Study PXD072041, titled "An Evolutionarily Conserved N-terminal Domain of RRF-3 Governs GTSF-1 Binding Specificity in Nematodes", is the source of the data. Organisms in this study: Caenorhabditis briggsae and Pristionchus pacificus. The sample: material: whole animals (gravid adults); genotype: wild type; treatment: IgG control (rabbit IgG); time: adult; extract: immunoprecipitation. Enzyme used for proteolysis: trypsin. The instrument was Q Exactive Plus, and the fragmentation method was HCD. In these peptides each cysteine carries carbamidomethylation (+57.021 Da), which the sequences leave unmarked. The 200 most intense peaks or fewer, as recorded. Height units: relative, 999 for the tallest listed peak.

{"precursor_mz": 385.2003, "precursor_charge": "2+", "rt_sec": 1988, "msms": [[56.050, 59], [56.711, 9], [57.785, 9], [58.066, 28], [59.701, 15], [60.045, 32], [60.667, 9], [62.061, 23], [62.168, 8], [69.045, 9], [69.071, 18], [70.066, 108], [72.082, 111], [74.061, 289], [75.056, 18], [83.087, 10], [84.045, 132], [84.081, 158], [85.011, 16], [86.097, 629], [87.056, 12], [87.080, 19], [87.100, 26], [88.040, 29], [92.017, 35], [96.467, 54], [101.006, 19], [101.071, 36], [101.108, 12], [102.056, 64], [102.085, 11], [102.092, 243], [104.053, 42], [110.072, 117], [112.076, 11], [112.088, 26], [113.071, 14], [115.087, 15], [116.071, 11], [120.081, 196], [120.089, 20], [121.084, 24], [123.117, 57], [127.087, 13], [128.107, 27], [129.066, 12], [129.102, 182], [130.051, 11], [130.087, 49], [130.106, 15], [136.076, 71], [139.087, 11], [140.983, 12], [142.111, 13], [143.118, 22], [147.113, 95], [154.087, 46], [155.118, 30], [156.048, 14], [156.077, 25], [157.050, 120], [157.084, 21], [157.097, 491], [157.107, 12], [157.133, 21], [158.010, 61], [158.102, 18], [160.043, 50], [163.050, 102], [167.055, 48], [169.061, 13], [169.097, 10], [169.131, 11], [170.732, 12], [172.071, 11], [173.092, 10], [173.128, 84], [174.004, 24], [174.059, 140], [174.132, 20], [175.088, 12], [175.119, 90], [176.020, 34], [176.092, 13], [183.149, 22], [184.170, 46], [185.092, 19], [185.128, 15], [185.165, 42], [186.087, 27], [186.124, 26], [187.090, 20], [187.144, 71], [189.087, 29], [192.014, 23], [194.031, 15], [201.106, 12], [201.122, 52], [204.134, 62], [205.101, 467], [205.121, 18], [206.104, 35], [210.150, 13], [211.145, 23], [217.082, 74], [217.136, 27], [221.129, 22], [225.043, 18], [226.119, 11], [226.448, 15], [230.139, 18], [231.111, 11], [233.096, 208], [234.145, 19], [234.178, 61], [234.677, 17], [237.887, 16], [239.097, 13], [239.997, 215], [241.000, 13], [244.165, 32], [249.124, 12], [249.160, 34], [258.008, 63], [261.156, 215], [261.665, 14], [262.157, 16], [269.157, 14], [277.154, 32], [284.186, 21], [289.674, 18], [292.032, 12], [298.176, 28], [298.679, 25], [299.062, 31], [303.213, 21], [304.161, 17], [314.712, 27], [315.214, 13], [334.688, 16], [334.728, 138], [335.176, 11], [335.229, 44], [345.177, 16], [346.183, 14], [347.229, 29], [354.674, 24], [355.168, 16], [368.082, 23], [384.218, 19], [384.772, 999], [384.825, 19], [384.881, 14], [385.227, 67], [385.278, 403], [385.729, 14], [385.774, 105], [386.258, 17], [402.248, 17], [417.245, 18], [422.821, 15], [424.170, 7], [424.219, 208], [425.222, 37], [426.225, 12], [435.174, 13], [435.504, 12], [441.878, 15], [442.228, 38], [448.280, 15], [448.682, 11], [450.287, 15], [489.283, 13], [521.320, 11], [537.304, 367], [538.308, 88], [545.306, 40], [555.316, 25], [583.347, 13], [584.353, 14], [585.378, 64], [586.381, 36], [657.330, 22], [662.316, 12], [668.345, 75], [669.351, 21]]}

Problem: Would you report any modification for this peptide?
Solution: No reportable modification.

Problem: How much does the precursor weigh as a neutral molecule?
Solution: M = (m/z − 1.00728) × 2 = 768.386 Da.

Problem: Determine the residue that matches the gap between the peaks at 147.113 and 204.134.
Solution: Difference 57.021, in line with glycine (G) (residue mass 57.021).

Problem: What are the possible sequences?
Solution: TMIYGGK (99%)

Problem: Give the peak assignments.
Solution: 147.113 is y1 | 204.134 is y2 | 261.156 is y3 | 424.219 is y4 | 537.304 is y5 | 269.157 is y5 2+ | 668.345 is y6 | 233.096 is b2 | 129.102 is y1-H2O | 130.087 is y1-NH3 | 186.124 is y2-H2O | 74.061 is a1 | 205.101 is a2 | 84.081 is immonium K-NH3 | 86.097 is immonium L/I | 101.108 is immonium K | 104.053 is immonium M | 136.076 is immonium Y | 87.100 is immonium L/I 13C | 130.106 is y1-H2O 13C | 206.104 is a2 13C | 262.157 is y3 13C | 425.222 is y4 13C | 426.225 is y4 13C2 | 538.308 is y5 13C | 669.351 is y6 13C

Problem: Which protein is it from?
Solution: Alpha-1,4 glucan phosphorylase (WBGene00276161, A0A2A6CT60, Pristionchus pacificus), residues 642 to 648.